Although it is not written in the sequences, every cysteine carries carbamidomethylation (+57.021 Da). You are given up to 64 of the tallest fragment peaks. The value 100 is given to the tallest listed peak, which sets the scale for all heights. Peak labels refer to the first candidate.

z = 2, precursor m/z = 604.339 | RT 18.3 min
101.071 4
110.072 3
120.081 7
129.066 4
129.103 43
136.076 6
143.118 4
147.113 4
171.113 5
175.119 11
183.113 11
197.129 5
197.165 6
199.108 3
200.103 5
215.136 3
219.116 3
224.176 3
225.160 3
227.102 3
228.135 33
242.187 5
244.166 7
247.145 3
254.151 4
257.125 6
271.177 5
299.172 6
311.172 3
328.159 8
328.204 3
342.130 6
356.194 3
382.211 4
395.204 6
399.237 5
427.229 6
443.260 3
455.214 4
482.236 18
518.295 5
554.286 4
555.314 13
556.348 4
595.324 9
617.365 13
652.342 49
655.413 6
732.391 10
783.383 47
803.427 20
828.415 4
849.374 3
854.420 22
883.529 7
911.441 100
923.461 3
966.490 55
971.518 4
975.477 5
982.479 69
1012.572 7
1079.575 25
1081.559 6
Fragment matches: 966.490 is y8; 1079.575 is y9; 803.427 is y7; 617.365 is y5; 175.119 is y1; 732.391 is y6; 136.076 is imm(Y); 242.187 is b2; 518.295 is y4; 224.176 is b2-H2O; 225.160 is b2-NH3
Call: KLYADVLTER - firm
Explained intensity: 20%; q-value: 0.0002; Protein's organism: Vibrio cholerae
Probably co-isolated: GAVAGAMGISYGR [z=2] - 129.066 is b2; 228.135 is b3; 299.172 is b4; 356.194 is b5; 395.204 is y3; 427.229 is b6; 482.236 is y4; 595.324 is y5; 652.342 is y6; 783.383 is y7; 854.420 is y8; 911.441 is y9; 982.479 is y10

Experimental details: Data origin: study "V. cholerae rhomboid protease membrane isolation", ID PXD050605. This one is from Vibrio cholerae O1 biovar El Tor str. N16961. Recorded for this sample: strain: N16961; material: membrane fraction; fraction: gel band 10. Protease for the digest: trypsin. Acquisition was done on Orbitrap Fusion Lumos.